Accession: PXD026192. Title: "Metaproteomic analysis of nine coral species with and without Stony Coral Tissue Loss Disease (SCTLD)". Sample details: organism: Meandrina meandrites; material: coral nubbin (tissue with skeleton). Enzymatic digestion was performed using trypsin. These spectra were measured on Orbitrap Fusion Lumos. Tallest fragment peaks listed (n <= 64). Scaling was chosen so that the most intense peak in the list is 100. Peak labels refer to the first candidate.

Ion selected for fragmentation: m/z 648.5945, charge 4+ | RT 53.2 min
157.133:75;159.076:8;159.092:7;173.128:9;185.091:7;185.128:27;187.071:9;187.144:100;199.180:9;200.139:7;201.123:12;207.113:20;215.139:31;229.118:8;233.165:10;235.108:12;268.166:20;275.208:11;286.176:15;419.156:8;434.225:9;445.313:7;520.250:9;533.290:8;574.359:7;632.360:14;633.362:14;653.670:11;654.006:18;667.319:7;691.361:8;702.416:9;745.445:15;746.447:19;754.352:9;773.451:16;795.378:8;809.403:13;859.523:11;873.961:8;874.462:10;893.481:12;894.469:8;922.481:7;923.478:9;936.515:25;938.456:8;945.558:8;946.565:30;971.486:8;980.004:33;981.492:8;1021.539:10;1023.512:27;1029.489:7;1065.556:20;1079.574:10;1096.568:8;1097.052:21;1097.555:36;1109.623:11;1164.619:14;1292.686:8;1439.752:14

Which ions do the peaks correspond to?
ion	m/z
y2 +KK	275.208
y4 +AV	445.313
y5 +E	574.359
y6 +Q	702.416
y7 +A	773.451
y8 +Y	936.515
y9 +E	1065.556
y10 +V	1164.619
y11 +Q	1292.686
y12 +F	1439.752
y15++ +GHL	873.961
y17++ +PD	980.004
y17+++	653.670
y18++ +S	1023.512
y19++ +F	1097.052
b2 +AI	185.128
b3 +T	286.176
b6 +IFS	633.362
y17-NH3++	971.486
b3-H2O	268.166
a2	157.133
internal SP	185.091
internal IT-CO	187.144
internal VE-CO	201.123
internal FS-CO	207.113
internal IT	215.139
internal VE	229.118
internal FS	235.108
internal PDGHL	520.250
internal PDGHLF	667.319
y17+++ iso1	654.006
y15++ iso1	874.462
y19++ iso1	1097.555

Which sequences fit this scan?
AITIFSPDGHLFQVEYAQEAVKK [99%]

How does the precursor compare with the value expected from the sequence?
Calculation gives m/z 648.5931, hence an error of +2.2 ppm.

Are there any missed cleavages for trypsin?
Yes, 1: after K22.

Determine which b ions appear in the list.
b2, b3 and b6.

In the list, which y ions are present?
y2, y4, y5, y6, y7, y8, y9, y10, y11, y12, y15, y17, y18 and y19.